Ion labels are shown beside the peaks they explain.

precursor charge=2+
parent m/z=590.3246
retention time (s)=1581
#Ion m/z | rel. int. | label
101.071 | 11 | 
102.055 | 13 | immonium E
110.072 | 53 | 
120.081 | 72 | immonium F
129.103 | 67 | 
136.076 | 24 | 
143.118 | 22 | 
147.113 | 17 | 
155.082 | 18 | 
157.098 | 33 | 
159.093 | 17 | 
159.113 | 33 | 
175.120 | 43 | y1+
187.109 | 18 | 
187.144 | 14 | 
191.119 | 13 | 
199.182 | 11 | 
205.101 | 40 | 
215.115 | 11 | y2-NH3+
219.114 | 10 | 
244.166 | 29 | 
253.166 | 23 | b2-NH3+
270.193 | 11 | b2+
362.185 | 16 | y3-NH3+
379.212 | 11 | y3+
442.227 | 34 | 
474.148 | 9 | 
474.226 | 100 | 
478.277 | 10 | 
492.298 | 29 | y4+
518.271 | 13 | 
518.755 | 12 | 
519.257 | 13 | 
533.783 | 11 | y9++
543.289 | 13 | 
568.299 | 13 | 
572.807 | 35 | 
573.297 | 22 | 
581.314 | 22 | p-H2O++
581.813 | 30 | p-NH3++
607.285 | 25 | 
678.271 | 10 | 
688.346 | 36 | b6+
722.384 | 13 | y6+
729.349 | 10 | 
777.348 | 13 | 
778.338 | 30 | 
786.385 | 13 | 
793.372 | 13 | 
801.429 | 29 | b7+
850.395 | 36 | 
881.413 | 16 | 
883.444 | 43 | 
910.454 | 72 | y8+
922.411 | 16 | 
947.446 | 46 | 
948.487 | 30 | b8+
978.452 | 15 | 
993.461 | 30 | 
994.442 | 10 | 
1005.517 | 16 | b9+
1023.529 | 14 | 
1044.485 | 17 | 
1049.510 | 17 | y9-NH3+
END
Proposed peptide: LRGMTEIFGR [99%]
Modified residues: none
Elemental formula: C51H86N16O14S
Mass error: +9.9 ppm
Explained intensity: 32%
Cleavages seen: 7 of 9
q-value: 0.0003
Source protein: 4-alpha-glucanotransferase (malQ, A0A4P6HLQ4)
Residues: 490-499
Neutral mass: 1178.635 Da
Order not shown by the fragments: G3-M4, T5-E6

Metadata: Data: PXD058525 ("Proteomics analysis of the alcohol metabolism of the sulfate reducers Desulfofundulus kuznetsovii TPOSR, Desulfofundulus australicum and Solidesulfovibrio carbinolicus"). Protein cleavage by trypsin. Mass spectrometer Orbitrap Exploris 480, fragmentation HCD.